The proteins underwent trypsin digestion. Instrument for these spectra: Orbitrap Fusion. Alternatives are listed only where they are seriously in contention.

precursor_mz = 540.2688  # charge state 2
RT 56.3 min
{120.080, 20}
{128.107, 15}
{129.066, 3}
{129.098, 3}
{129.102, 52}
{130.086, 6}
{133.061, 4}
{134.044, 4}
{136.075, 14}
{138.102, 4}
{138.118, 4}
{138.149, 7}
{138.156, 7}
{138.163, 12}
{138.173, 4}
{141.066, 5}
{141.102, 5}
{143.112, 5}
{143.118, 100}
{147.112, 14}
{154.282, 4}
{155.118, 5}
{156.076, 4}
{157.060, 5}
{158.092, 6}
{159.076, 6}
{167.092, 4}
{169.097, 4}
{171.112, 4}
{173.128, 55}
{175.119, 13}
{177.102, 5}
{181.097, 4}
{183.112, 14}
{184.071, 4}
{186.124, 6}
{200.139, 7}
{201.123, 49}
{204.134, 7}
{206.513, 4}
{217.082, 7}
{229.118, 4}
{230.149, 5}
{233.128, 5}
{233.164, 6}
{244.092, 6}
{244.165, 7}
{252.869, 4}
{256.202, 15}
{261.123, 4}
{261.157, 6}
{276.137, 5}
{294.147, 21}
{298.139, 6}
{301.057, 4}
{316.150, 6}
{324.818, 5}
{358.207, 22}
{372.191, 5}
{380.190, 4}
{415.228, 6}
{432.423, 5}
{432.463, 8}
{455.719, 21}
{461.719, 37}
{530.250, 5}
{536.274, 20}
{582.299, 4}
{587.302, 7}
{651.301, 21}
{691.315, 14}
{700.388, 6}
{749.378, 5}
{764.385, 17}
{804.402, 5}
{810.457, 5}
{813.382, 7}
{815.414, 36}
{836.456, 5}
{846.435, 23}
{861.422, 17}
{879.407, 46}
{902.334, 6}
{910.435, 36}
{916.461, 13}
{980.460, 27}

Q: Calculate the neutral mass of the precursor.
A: 1078.523 Da, found by subtracting 1.00728 from the m/z and multiplying the difference by 2.

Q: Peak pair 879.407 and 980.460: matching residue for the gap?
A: The interval measures 101.053 and matches threonine (T), residue mass 101.048.

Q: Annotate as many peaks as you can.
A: 147.112 [y1 +K]; 294.147 [y2 +M[+15.9949]]; 536.274 [y4 +LE]; 651.301 [y5 +D]; 764.385 [y6 +L]; 879.407 [y7 +D]; 980.460 [y8 +T]; 201.123 [b2 +VT]; 316.150 [b3 +D]; 129.102 [y1-H2O]; 130.086 [y1-NH3]; 230.149 [y2-CH4SO]; 276.137 [y2-H2O]; 587.302 [y5-CH4SO]; 700.388 [y6-CH4SO]; 815.414 [y7-CH4SO]; 916.461 [y8-CH4SO]; 183.112 [b2-H2O]; 298.139 [b3-H2O]; 173.128 [a2]

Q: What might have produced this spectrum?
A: VTDLDLEM[+15.9949]K (confidence 99%)

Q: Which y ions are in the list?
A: y1, y2, y4, y5, y6, y7 and y8.

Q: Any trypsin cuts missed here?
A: Missed cleavages: none.

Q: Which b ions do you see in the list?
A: b2 and b3.

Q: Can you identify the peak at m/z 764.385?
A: For m/z 764.385, the assignment is y6: the last 6 residues (LDLEMK), charge 1+.